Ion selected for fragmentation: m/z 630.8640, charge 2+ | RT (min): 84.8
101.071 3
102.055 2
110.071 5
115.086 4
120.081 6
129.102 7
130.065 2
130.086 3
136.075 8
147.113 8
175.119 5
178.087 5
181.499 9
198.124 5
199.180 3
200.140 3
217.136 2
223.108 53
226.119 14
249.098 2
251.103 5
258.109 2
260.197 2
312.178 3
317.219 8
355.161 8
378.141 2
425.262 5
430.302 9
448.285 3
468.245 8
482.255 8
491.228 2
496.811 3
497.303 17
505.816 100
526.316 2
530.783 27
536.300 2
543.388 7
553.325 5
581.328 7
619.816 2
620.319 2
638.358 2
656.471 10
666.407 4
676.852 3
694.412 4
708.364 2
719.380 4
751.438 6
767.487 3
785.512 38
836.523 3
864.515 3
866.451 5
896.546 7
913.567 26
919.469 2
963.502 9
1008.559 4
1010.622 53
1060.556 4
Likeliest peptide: SYPQELLLGLK
Chance of being right: 0.99
Also possible: none
Modified residues: none | Calculated monoisotopic mass: 1259.7125 Da | Explained intensity: 72% | Cleavages seen: 9 of 10 | Protein: Tyrosine kinase-like (TKL) protein (TGME49_301270, A0A125YK18) | Precursor neutral mass: 1259.713 Da
Annotated peaks: 101.071 (Q immonium); 102.055 (E immonium); 129.102 (y1-H2O); 130.086 (y1-NH3); 136.075 (Y immonium); 147.113 (y1); 198.124 (int(PQ-CO)); 223.108 (a2); 226.119 (int(PQ)); 251.103 (b2); 258.109 (int(QE)); 260.197 (y2); 317.219 (y3); 355.161 (int(PQE)); 430.302 (y4); 448.285 (y8-H2O++); 468.245 (int(PQEL)); 496.811 (y9-H2O++); 497.303 (y9-NH3++); 505.816 (y9++); 543.388 (y5); 581.328 (int(PQELL)); 656.471 (y6); 694.412 (int(PQELLL)); 785.512 (y7); 896.546 (y8-NH3); 913.567 (y8); 1010.622 (y9)

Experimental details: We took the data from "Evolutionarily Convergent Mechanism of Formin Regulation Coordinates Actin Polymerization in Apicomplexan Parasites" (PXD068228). Species of origin: Toxoplasma gondii ME49. Sample details: strain: ME49; extract: in-gel tryptic digest. Peptides were generated by digestion with trypsin. Note that the instrument was Orbitrap Eclipse.